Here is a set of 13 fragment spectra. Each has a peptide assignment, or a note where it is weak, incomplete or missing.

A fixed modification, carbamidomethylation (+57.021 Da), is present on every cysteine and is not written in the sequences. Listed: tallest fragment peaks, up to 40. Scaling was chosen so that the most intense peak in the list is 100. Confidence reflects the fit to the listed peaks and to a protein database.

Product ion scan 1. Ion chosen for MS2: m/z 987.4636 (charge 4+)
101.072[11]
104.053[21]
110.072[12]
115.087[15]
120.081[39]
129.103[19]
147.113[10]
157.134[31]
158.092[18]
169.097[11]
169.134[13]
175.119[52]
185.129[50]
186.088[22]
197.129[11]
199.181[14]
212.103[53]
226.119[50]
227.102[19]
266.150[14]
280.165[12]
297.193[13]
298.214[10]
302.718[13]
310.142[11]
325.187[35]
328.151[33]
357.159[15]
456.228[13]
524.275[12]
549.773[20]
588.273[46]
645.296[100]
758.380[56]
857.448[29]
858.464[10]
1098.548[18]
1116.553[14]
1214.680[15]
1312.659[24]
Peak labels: 175.119: y1+ +R, 588.273: y5+, 645.296: y6+ +G, 758.380: y7+ +L, 857.448: y8+ +V, 1312.659: y12+, 185.129: b2+ +AI, 298.214: b3+ +I, 158.092: y1-NH3+, 157.134: a2+, 169.134: internal PV-CO, 197.129: internal PV, 212.103: internal PN, 226.119: internal PQ, 227.102: internal PE, 325.187: internal PNI, 357.159: internal PQM, 456.228: internal MPNI, 101.072: Imm-Q, 104.053: Imm-M, 120.081: Imm-F
Candidate peptides:
* AIIPET[Phospho]PVTEFEDTPVSPDASPQMPNIMVLGPSNDR selected as M+2 [25%]
* AIIPETPVTEFEDTPVS[Phospho]PDASPQMPNIMVLGPSNDR selected as M+2 [15%]
* AIIPETPVTEFEDT[Phospho]PVSPDASPQMPNIMVLGPSNDR selected as M+2 [10%]
* AIIPETPVTEFEDTPVSPDAS[Phospho]PQMPNIMVLGPSNDR selected as M+2 [10%]

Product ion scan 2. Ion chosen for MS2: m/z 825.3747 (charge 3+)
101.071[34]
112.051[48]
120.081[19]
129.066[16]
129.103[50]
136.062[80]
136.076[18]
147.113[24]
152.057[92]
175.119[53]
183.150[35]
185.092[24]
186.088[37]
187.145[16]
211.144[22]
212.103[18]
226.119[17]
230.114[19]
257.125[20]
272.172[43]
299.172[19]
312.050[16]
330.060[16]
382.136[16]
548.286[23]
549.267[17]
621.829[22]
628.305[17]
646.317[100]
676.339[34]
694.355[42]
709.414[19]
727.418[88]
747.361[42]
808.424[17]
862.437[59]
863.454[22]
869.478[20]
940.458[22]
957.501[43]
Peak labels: 147.113: y1+ +K, 549.267: y6+, 646.317: y7+ +P, 747.361: y8+ +T, 957.501: y10+ +PI, 129.103: y1-H2O+, 628.305: y7-H2O+, 101.071: a1+, 257.125: internal QGA
Candidate peptides:
* QNSSSTLTQQGAMT[Phospho]PITPGSGNSK selected as M+2 [35%]
* QNSSS[Phospho]TLTQQGAMTPITPGSGNSK selected as M+2 [5%]

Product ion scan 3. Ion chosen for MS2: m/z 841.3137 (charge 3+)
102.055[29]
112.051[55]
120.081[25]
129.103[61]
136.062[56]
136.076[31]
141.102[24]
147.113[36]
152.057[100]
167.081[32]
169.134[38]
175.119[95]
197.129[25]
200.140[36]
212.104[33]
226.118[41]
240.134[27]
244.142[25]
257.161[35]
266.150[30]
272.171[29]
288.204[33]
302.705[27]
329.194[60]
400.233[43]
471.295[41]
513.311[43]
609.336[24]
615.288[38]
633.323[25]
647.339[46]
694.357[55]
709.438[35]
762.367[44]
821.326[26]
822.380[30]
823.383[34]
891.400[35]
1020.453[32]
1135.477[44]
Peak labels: 175.119: y1+ +R, 288.204: y2+ +L, 647.339: y5+ +TEE, 762.367: y6+ +D, 891.400: y7+ +E, 1020.453: y8+ +E, 1135.477: y9+ +D, 244.142: b2+ +RS, 821.326: b7-H3PO4+, 102.055: Imm-E
Candidate peptides:
* RSS[Phospho]NLS[Phospho]NS[Phospho]STLDEEDTEELR [20%]
* RSS[Phospho]NLS[Phospho]NSS[Phospho]TLDEEDTEELR [15%]
* RSS[Phospho]NLS[Phospho]NSST[Phospho]LDEEDTEELR [10%]
* RSSNLS[Phospho]NS[Phospho]S[Phospho]TLDEEDTEELR [5%]

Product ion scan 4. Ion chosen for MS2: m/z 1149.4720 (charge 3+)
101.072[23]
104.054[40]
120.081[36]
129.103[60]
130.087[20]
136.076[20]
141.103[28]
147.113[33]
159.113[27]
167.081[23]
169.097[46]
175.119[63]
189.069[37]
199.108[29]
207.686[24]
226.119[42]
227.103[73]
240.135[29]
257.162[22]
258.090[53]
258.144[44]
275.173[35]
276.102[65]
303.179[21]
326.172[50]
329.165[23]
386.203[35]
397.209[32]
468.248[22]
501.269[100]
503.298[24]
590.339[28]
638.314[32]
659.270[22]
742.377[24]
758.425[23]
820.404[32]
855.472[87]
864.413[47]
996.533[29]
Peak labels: 147.113: y1+ +K, 275.173: y2+ +Q, 638.314: y5+ +SFE, 864.413: y7+ +PE, 189.069: b2+ +MG, 276.102: b3+ +S, 129.103: y1-H2O+, 130.087: y1-NH3+, 257.162: y2-H2O+, 258.144: y2-NH3+, 386.203: y3-H2O+, 258.090: b3-H2O+, 101.072: Imm-Q, 104.054: Imm-M, 120.081: Imm-F
Candidate peptides:
* MGSVNSQTNASITDKDDAGAMGMMS[Phospho]PESFEQK selected as M+2 [35%]

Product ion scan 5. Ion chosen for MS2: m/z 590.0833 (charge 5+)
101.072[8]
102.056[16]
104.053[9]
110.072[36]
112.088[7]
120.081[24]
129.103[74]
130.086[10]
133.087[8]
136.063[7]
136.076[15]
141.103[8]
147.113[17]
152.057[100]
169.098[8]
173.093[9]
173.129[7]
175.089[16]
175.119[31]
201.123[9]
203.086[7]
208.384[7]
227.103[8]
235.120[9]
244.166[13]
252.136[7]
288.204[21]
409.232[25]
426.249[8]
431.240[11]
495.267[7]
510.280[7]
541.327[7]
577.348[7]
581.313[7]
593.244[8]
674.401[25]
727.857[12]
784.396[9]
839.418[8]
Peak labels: 147.113: y1+ +K, 129.103: y1-H2O+, 130.086: y1-NH3+, 101.072: Imm-Q, 102.056: Imm-E, 104.053: Imm-M, 110.072: Imm-H, 112.088: Imm-R-NH3, 136.076: Imm-Y
Candidate peptides:
* TY[Phospho]GLGAGSMADISMVESASRTVAQHAKK [10%]
* YDEARAKIFGESSPSSGLST[Phospho]PGSVTPPK selected as M+1 [10%]
* YDEARAKIFGESSPSSGLS[Phospho]TPGSVTPPK selected as M+1 [5%]

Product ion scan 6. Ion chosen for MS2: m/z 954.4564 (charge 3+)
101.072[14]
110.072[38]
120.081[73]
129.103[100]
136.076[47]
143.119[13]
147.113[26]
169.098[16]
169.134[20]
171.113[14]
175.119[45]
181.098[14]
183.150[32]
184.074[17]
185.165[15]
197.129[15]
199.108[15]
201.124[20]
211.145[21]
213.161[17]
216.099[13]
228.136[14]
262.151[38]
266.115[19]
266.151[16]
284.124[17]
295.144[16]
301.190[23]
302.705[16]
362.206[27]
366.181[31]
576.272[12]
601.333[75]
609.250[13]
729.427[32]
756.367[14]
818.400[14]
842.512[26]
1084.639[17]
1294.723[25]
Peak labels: 175.119: y1+ +R, 199.108: b2+ +TP, 818.400: b9+, 181.098: b2-H2O+, 171.113: a2+
Candidate peptides:
* TPTTTSSAASAARSASRASVT[Phospho]TPTSDAAR selected as M+1 [10%]
* TPTTTSSAASAARSASRAS[Phospho]VTTPTSDAAR selected as M+1 [5%]
* TPTTTSSAASAARSAS[Phospho]RASVTTPTSDAAR selected as M+1 [5%]
* TPTTTSSAASAARS[Phospho]ASRASVTTPTSDAAR selected as M+1 [5%]

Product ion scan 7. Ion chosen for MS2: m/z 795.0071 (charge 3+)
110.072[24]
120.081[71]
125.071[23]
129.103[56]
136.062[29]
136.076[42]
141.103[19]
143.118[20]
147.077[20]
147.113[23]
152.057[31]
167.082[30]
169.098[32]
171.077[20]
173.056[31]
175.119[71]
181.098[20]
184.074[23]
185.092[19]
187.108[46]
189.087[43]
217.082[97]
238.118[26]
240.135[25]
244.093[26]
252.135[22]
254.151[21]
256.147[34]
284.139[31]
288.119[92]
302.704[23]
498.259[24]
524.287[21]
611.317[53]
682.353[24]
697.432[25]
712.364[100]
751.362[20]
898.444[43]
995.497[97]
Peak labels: 175.119: y1+ +R, 524.287: y4+ +FTT, 611.317: y5+ +S, 712.364: y6+ +T, 898.444: y7+ +W, 995.497: y8+ +P, 498.259: y8++, 217.082: b2+ +SE, 288.119: b3+ +A, 189.087: a2+, 141.103: internal PA-CO, 169.098: internal PA, 256.147: internal PW-CO, 284.139: internal PW, 120.081: Imm-F
Candidate peptides:
* SEAVT[Phospho]PTT[Phospho]PASANPWTSFTTR selected as M+1 [30%]
* SEAVT[Phospho]PTTPAS[Phospho]ANPWTSFTTR selected as M+1 [20%]
* SEAVTPTT[Phospho]PAS[Phospho]ANPWTSFTTR selected as M+1 [15%]
* SEAVT[Phospho]PT[Phospho]TPASANPWTSFTTR selected as M+1 [10%]

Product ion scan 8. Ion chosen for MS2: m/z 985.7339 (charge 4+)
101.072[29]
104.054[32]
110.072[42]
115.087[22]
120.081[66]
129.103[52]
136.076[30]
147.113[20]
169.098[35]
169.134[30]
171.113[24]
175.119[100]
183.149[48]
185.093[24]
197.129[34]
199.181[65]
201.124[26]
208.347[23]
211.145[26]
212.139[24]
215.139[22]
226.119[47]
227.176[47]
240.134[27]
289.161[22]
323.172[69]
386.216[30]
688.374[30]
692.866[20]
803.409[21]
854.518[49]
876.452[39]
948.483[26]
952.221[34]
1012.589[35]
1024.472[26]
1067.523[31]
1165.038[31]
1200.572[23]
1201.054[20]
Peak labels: nothing assigned
Candidate peptides: none found

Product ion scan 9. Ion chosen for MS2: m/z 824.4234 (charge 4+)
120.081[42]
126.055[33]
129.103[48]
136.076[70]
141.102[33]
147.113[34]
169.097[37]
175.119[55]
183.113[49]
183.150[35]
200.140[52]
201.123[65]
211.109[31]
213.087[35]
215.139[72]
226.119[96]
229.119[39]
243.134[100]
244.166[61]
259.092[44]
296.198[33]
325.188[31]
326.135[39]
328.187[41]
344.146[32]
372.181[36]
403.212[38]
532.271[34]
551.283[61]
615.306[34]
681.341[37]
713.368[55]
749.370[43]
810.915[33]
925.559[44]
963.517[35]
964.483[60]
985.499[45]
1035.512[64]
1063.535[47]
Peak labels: 175.119: y1+ +R, 681.341: y7+, 1063.535: y11+, 532.271: y11++, 169.097: b2+ +AP, 925.559: b10+, 713.368: y15-H3PO4++, 141.102: a2+
Candidate peptides:
* APPPPLPALAPPTPQMPPPPVS[Phospho]PPTSPGASHGR selected as M+1 [50%]
* APPPPLPALAPPT[Phospho]PQMPPPPVSPPTSPGASHGR selected as M+1 [10%]

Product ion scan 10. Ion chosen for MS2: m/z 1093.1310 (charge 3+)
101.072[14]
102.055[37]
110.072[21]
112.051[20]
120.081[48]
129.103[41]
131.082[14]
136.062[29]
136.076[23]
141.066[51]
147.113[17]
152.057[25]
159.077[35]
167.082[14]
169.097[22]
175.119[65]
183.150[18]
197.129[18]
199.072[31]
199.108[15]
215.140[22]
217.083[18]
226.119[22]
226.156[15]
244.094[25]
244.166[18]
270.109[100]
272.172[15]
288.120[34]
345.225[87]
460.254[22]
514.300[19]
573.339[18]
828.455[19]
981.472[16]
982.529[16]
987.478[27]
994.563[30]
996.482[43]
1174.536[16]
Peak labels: 175.119: y1+ +R, 345.225: y3+ +GL, 460.254: y4+ +D, 573.339: y5+ +I, 159.077: b2+ +AS, 288.120: b3+ +E, 828.455: y8-H3PO4+, 141.066: b2-H2O+, 270.109: b3-H2O+, 131.082: a2+, 199.072: internal SE-H2O, 199.108: internal TP, 217.083: internal SE, 101.072: Imm-Q, 102.055: Imm-E, 120.081: Imm-F
Candidate peptides:
* ASELGGSETPDRAQNDDFDDETS[Phospho]SVIDGLR selected as M+1 [30%]
* ASELGGSETPDRAQNDDFDDETSS[Phospho]VIDGLR selected as M+1 [20%]

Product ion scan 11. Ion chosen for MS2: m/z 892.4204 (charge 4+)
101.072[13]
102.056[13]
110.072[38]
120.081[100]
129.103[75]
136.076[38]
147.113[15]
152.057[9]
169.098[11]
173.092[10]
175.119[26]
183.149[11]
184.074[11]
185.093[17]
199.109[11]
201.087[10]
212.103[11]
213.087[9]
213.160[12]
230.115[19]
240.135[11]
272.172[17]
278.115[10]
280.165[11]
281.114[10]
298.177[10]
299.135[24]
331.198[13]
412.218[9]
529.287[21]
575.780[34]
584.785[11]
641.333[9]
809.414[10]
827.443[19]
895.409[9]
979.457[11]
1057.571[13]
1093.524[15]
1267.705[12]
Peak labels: 175.119: y1+ +R, 827.443: y8+, 584.785: b11++, 641.333: b12++ +I, 809.414: y8-H2O+, 895.409: y17-H3PO4++, 1093.524: y21-H3PO4++, 575.780: b11-H2O++, 280.165: internal IPS-H2O, 298.177: internal IPS, 299.135: internal PNS, 102.056: Imm-E, 110.072: Imm-H, 120.081: Imm-F
Candidate peptides:
* KLNIDDSHSGTIPSIVFDDSEGRSS[Phospho]PVGTPNSR selected as M+2 [35%]
* KLNIDDSHSGTIPSIVFDDS[Phospho]EGRSSPVGTPNSR selected as M+2 [10%]
* KLNIDDSHSGTIPSIVFDDSEGRS[Phospho]SPVGTPNSR selected as M+2 [5%]
* KLNIDDSHSGTIPSIVFDDSEGRSSPVGT[Phospho]PNSR selected as M+2 [5%]

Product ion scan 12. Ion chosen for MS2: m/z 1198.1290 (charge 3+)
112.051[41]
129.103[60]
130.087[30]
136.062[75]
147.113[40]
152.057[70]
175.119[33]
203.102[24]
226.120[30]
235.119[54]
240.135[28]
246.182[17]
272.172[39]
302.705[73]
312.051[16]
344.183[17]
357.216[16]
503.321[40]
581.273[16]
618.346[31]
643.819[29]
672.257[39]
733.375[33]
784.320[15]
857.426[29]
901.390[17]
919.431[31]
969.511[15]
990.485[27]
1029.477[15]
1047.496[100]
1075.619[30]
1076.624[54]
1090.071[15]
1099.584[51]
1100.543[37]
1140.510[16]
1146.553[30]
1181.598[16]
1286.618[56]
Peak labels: 147.113: y1+ +K, 246.182: y2+ +V, 503.321: y4+ +KE, 618.346: y5+ +D, 733.375: y6+ +D, 919.431: y8+ +AD, 990.485: y9+ +A, 1047.496: y10+ +G, 1146.553: y11+ +V, 129.103: y1-H2O+, 130.087: y1-NH3+, 357.216: y3-H2O+, 1029.477: y10-H2O+, 1286.618: y13-H3PO4+, 643.819: y13-H3PO4++, 672.257: b13-H3PO4++, 203.102: a2+
Candidate peptides:
* TEPHS[Phospho]GNVS[Phospho]EAGDLAS[Phospho]TTDVAS[Phospho]VGAADDDKEVK [20%]
* TEPHS[Phospho]GNVS[Phospho]EAGDLASTT[Phospho]DVAS[Phospho]VGAADDDKEVK [15%]
* TEPHS[Phospho]GNVS[Phospho]EAGDLAST[Phospho]TDVAS[Phospho]VGAADDDKEVK [15%]
* T[Phospho]EPHSGNVS[Phospho]EAGDLAS[Phospho]TTDVAS[Phospho]VGAADDDKEVK [5%]

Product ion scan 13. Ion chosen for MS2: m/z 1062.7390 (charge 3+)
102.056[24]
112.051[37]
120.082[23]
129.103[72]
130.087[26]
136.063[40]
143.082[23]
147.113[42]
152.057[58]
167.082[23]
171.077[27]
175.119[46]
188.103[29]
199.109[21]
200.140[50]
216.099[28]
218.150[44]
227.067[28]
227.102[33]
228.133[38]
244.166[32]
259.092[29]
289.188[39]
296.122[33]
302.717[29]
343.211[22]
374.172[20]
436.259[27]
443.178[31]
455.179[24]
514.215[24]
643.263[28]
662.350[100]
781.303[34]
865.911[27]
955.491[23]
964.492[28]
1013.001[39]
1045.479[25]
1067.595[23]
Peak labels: 147.113: y1+ +K, 218.150: y2+ +A, 289.188: y3+ +A, 436.259: y4+ +F, 662.350: y6+ +PE, 216.099: b2+ +NT, 129.103: y1-H2O+, 130.087: y1-NH3+, 200.140: y2-H2O+, 296.122: b3-NH3+, 188.103: a2+, 374.172: internal PEF, 443.178: internal PSEE, 514.215: internal PSEEA, 643.263: internal PSEEAE, 102.056: Imm-E, 120.082: Imm-F
Candidate peptides:
* NTPSEEAEVGDEEAS[Phospho]EDLS[Phospho]DEEPEFAAK selected as M+2 [20%]
* NTPS[Phospho]EEAEVGDEEASEDLS[Phospho]DEEPEFAAK selected as M+2 [20%]
* NTPS[Phospho]EEAEVGDEEAS[Phospho]EDLSDEEPEFAAK selected as M+2 [10%]

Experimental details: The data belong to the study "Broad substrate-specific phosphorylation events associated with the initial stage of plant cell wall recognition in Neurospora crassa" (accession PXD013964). Species sampled: Neurospora crassa. For digestion, trypsin was used. Spectra were acquired on Q Exactive.